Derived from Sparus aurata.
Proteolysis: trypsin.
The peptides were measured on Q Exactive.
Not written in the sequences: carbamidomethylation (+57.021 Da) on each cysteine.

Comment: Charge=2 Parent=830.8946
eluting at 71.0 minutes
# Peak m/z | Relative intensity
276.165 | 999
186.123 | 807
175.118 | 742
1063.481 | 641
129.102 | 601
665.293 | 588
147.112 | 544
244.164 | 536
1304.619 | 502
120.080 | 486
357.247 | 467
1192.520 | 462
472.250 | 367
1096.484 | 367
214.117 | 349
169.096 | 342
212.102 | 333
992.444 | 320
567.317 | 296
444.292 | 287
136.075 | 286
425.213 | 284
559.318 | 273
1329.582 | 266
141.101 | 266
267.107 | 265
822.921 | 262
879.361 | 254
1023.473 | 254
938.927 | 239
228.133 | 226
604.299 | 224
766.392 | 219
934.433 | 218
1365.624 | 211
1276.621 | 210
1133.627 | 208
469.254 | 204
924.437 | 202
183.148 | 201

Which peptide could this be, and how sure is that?
1. FAIHEALCDNVDTR: almost certain

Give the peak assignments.
y1 +R = 175.118 | y2 +T = 276.165 | y5 +NVD = 604.299 | y7 +CD = 879.361 | y8 +L = 992.444 | y9 +A = 1063.481 | y10 +E = 1192.520 | y11 +H = 1329.582 | y11++ = 665.293 | b4 = 469.254 | y4-H2O = 472.250 | b8-H2O = 924.437 | Imm-F = 120.080